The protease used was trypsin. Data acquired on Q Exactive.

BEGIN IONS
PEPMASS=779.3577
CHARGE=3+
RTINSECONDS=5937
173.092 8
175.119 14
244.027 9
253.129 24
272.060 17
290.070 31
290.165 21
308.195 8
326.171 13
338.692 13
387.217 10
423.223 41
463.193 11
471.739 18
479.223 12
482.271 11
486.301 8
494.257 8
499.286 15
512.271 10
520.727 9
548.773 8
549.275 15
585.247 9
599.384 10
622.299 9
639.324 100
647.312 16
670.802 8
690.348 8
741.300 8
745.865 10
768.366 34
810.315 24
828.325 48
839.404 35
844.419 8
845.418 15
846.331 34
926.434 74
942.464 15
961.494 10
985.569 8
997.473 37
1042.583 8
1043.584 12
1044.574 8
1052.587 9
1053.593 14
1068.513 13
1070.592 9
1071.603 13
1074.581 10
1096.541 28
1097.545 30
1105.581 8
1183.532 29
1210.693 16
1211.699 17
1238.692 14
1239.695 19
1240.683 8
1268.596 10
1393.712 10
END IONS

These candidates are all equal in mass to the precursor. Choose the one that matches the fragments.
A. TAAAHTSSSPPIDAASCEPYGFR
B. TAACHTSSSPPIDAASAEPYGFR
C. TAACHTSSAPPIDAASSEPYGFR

Answer: B

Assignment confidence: 0.99
Matched peaks:
b2: 173.092
y1: 175.119
int(PPI): 308.195
int(PID): 326.171
int(PPID): 423.223
b10-18(2+): 463.193
int(PPIDA): 494.257
b11(2+): 520.727
b6: 585.247
y5-17: 622.299
y5: 639.324
b8-18: 741.300
y14(2+): 745.865
y6: 768.366
b9-18: 828.325
y7: 839.404
b9: 846.331
y8: 926.434
y9: 997.473
y10: 1068.513
y11: 1183.532